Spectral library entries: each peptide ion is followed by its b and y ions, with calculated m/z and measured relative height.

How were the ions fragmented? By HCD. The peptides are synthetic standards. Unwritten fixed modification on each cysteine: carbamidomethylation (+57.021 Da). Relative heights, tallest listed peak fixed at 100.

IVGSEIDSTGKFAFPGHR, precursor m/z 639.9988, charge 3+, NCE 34
853.418; 100 [y(16)++] / 466.252; 62 [y(4)] / 831.426; 45 [y(7)] / 213.160; 29 [b(2)] / 1016.542; 27 [y(9)] / 684.358; 26 [y(6)]
613.320; 24 [y(5)] / 1319.649; 22 [y(12)] / 175.119; 21 [y(1)] / 902.952; 20 [y(17)++] / 602.815; 18 [y(11)++] / 716.870; 17 [y(13)++]
660.328; 16 [y(12)++] / 1204.622; 14 [y(11)] / 1117.590; 11 [y(10)] / 824.908; 11 [y(15)++] / 959.521; 9 [y(8)] / 781.392; 8 [y(14)++]
369.199; 5 [y(3)] / 270.181; 4 [b(3)] / 508.775; 3 [y(9)++] / 312.178; 3 [y(2)] / 233.630; 2 [y(4)++] / 1432.733; 2 [y(13)]
559.299; 2 [y(10)++] / 801.399; 1 [b(8)]

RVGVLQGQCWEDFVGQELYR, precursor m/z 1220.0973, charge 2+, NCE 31
1011.526; 100 [y(8)] / 1428.669; 45 [b(12)] / 175.119; 24 [y(1)] / 451.266; 18 [y(3)] / 1126.553; 13 [y(9)] / 1313.642; 9 [b(11)]
765.389; 8 [y(6)] / 653.409; 8 [b(6)] / 864.457; 5 [y(7)] / 338.182; 5 [y(2)] / 838.489; 3 [b(8)] / 580.309; 3 [y(4)]
525.351; 3 [b(5)] / 1674.806; 2 [b(14)] / 788.372; 2 [b(13)++] / 256.177; 2 [b(2)] / 1184.599; 2 [b(10)] / 998.520; 2 [b(9)]
412.267; 2 [b(4)] / 994.968; 2 [b(17)++] / 710.431; 2 [b(7)] / 708.367; 2 [y(5)] / 714.838; 2 [b(12)++]

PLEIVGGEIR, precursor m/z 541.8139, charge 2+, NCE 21
531.289; 100 [y(5)] / 872.484; 72 [y(8)] / 630.357; 69 [y(6)] / 211.144; 65 [b(2)] / 340.187; 57 [b(3)] / 453.271; 57 [b(4)]
552.339; 51 [b(5)] / 743.441; 36 [y(7)] / 288.203; 16 [y(2)] / 474.267; 15 [y(4)] / 985.568; 11 [y(9)] / 795.425; 8 [b(8)]
175.119; 6 [y(1)] / 609.361; 6 [b(6)] / 493.287; 5 [y(9)++] / 417.246; 2 [y(3)] / 908.509; 2 [b(9)] / 436.745; 2 [y(8)++]

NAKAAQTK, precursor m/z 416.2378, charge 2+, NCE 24
518.293; 100 [y(5)] / 646.388; 75 [y(6)] / 359.216; 50 [y(7)++] / 323.698; 46 [y(6)++] / 147.113; 42 [y(1)] / 186.087; 29 [b(2)]
447.256; 26 [y(4)] / 248.160; 18 [y(2)] / 385.219; 13 [b(4)] / 717.425; 12 [y(7)] / 685.363; 9 [b(7)] / 584.315; 8 [b(6)]
314.182; 6 [b(3)] / 456.257; 5 [b(5)] / 376.219; 4 [y(3)] / 292.661; 3 [b(6)++]

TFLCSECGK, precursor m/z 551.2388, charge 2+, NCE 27
853.354; 100 [y(7)] / 249.123; 67 [b(2)] / 740.270; 66 [y(6)] / 580.240; 25 [y(5)] / 427.181; 25 [y(7)++] / 362.207; 10 [b(3)]
500.715; 8 [y(8)++] / 364.165; 7 [y(3)] / 493.208; 4 [y(4)] / 1000.423; 4 [y(8)] / 204.134; 3 [y(2)] / 370.639; 3 [y(6)++]
522.238; 2 [b(4)] / 147.113; 1 [y(1)] / 609.270; 1 [b(5)] / 738.313; 1 [b(6)] / 898.343; 1 [b(7)] / 955.365; 1 [b(8)]

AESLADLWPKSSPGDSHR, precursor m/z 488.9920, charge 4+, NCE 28
776.879; 100 [y(14)++] / 534.265; 96 [y(10)++] / 201.087; 51 [b(2)] / 627.305; 44 [y(11)++] / 741.360; 37 [y(13)++] / 777.875; 34 [b(15)++]
668.311; 26 [y(6)] / 334.659; 26 [y(6)++] / 683.847; 25 [y(12)++] / 518.255; 19 [y(14)+++] / 842.375; 19 [y(8)] / 1067.523; 18 [y(10)]
399.210; 17 [y(3)] / 175.119; 14 [y(1)] / 485.739; 14 [y(9)++] / 288.119; 9 [b(3)] / 755.343; 6 [y(7)] / 356.512; 6 [y(10)+++]
494.576; 5 [y(13)+++] / 456.234; 5 [y(12)+++] / 514.237; 4 [y(4)] / 200.109; 3 [y(3)++] / 555.950; 3 [y(15)+++] / 556.293; 2 [b(10)++]
418.539; 2 [y(11)+++] / 156.593; 2 [y(2)++] / 257.622; 1 [y(4)++]

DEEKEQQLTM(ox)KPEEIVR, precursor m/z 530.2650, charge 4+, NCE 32
742.409; 100 [y(6)] / 559.797; 85 [y(9)++] / 616.339; 46 [y(10)++] / 245.077; 44 [b(2)] / 509.273; 35 [y(8)++] / 625.328; 29 [y(15)+++]
371.708; 23 [y(6)++] / 582.314; 18 [y(14)+++] / 435.756; 17 [y(7)++] / 175.119; 17 [y(1)] / 870.504; 16 [y(7)] / 516.314; 11 [y(4)]
808.919; 10 [y(13)++] / 759.316; 10 [b(6)] / 387.271; 9 [y(3)] / 645.357; 8 [y(5)] / 680.369; 8 [y(11)++] / 744.398; 8 [y(12)++]
887.374; 8 [b(7)] / 380.161; 8 [b(6)++] / 444.191; 7 [b(7)++] / 373.534; 6 [y(9)+++] / 274.187; 5 [y(2)] / 374.119; 5 [b(3)]
668.342; 4 [y(16)+++] / 502.214; 2 [b(4)] / 411.229; 2 [y(10)+++] / 1017.540; 2 [y(8)] / 1118.587; 2 [y(9)] / 972.467; 1 [b(16)++]

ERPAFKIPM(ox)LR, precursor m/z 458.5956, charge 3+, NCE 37
532.291; 100 [y(4)] / 729.404; 81 [b(6)] / 601.309; 62 [b(5)] / 286.151; 32 [b(2)] / 454.241; 30 [b(4)] / 266.649; 28 [y(4)++]
421.748; 22 [b(7)++] / 175.119; 22 [y(1)] / 288.203; 14 [y(2)] / 435.238; 10 [y(3)] / 645.375; 8 [y(5)] / 842.488; 2 [b(7)]
383.204; 2 [b(3)] / 773.470; 2 [y(6)] / 301.158; 1 [b(5)++] / 144.605; 1 [y(2)++]

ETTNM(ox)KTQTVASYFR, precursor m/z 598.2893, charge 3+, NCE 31
643.320; 100 [y(5)] / 572.283; 36 [y(4)] / 742.388; 26 [y(6)] / 843.436; 24 [y(7)] / 485.251; 13 [y(3)] / 175.119; 11 [y(1)]
781.885; 10 [y(13)++] / 1072.542; 9 [y(9)] / 731.361; 9 [y(12)++] / 674.340; 6 [y(11)++] / 322.187; 5 [y(2)] / 600.822; 5 [y(10)++]
971.495; 5 [y(8)] / 231.098; 5 [b(2)] / 950.425; 2 [b(8)]

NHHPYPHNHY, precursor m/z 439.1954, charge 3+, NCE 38
252.109; 100 [b(2)] / 389.168; 52 [b(3)] / 182.081; 42 [y(1)] / 319.140; 33 [y(2)] / 667.295; 29 [y(5)] / 433.183; 23 [y(3)]
570.242; 21 [y(4)] / 486.221; 17 [b(4)] / 649.284; 11 [b(5)] / 334.151; 9 [y(5)++] / 285.625; 5 [y(4)++] / 442.202; 5 [b(7)++]
746.337; 5 [b(6)] / 830.358; 4 [y(6)]

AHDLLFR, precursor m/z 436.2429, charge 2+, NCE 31
663.382; 100 [y(5)] / 400.724; 65 [y(6)++] / 209.103; 52 [b(2)] / 548.355; 35 [y(4)] / 175.119; 13 [y(1)] / 324.130; 12 [b(3)]
435.271; 9 [y(3)] / 322.187; 5 [y(2)] / 800.441; 3 [y(6)] / 437.214; 2 [b(4)] / 550.298; 2 [b(5)]